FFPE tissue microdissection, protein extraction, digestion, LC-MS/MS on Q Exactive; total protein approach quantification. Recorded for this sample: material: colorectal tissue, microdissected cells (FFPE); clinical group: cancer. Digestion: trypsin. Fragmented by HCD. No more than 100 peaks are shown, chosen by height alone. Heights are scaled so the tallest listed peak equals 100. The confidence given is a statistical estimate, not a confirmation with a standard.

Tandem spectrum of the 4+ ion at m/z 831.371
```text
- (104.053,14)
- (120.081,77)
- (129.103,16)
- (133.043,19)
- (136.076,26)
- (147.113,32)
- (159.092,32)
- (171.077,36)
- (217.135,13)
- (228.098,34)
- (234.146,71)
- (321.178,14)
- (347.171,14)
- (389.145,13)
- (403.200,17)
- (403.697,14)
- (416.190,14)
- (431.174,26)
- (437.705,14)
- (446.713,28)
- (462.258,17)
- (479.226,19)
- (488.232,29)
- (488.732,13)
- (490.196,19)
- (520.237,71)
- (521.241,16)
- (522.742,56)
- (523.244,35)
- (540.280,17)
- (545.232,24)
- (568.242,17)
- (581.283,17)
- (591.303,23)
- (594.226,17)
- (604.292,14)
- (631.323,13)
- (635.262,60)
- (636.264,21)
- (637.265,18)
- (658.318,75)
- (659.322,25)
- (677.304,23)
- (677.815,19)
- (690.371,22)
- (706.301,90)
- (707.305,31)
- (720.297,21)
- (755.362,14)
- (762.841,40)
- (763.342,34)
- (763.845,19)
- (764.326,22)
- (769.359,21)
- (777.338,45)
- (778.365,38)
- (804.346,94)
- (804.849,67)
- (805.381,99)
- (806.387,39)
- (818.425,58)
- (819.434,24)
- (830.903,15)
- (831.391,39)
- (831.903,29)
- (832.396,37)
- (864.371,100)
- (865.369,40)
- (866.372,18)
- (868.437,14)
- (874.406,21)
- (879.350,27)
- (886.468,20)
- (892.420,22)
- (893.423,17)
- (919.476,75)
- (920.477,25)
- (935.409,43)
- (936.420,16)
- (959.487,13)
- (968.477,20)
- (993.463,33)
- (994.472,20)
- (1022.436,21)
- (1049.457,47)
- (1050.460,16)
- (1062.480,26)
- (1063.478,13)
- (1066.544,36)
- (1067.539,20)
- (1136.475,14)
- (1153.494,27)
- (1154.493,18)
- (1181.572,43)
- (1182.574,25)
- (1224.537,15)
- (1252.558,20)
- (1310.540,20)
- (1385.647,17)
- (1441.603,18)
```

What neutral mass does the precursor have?
Mass (neutral) 3321.455 Da, computed as (m/z − 1.00728) × 4.

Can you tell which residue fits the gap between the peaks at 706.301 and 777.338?
The distance between the peaks is 71.037, which fits the residue mass of alanine (A), 71.037.

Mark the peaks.
147.113 y1; 234.146 y2; 520.237 y5; 635.262 y6; 706.301 y7; 777.338 y8; 864.371 y9; 935.409 y10; 1022.436 y11; 1136.475 y12; 1310.540 y14; 1441.603 y15; 416.190 b4; 545.232 b5; 658.318 b6; 805.381 b7; 403.200 b7(2+); 892.420 b8; 446.713 b8(2+); 993.463 b9; 1153.494 b10; 1252.558 b11; 677.304 b12(2+); 762.841 b14(2+); 129.103 y1-H2O; 874.406 b8-H2O; 437.705 b8-H2O(2+); 488.232 b9-H2O(2+); 568.242 b10-H2O(2+); 104.053 Imm-M; 120.081 Imm-F; 133.043 Imm-C(cam); 488.732 b9-H2O(2+) M+1; 521.241 y5 M+1; 636.264 y6 M+1; 659.322 b6 M+1; 707.305 y7 M+1; 763.342 b14(2+) M+1; 763.845 b14(2+) M+2; 806.387 b7 M+1; 865.369 y9 M+1; 866.372 y9 M+2; 893.423 b8 M+1; 936.420 y10 M+1; 994.472 b9 M+1; 1154.493 b10 M+1

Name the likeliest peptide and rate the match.
RGSDELFSTC(cam)VTNGPFIMSSNSASAAN(deam)GNDSK - very high

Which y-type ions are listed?
y1, y2, y5, y6, y7, y8, y9, y10, y11, y12, y14 and y15.

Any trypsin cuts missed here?
1, after R1.